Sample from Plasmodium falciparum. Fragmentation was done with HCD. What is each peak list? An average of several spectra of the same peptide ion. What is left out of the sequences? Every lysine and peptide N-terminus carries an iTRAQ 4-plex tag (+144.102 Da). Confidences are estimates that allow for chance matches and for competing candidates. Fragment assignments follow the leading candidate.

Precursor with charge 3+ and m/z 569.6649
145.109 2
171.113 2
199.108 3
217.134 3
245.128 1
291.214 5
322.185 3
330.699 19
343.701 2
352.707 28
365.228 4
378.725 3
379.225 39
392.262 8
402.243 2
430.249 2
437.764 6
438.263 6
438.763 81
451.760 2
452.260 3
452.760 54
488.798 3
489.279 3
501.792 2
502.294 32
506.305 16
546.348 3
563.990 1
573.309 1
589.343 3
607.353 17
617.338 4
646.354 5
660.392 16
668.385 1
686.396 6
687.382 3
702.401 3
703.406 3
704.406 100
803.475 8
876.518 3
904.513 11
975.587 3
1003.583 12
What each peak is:
mz,ion
145.109,cleaved tag
171.113,internal PT-CO
199.108,internal PT
217.134,internal PF-CO
245.128,internal PF
291.214,y1
322.185,b3-NH3 2+
330.699,b3 2+
343.701,y5-H2O 2+
352.707,y5 2+
379.225,b4 2+
392.262,y2
402.243,y6 2+
452.760,b5 2+
489.279,y3-NH3
502.294,b6 2+
506.305,y3
546.348,b2
563.990,parent-NH3 3+
589.343,y4-H2O
607.353,y4
660.392,b3
686.396,y5-H2O
687.382,y5-NH3
704.406,y5
803.475,y6
876.518,a5
904.513,b5
975.587,a6
1003.583,b6
Call: KENPFVPTNTK (confidence 0.99)
Modified residues: only the fixed ones
Monoisotopic mass: 1705.9728 Da
Order not fixed by the main ion series: K1-E2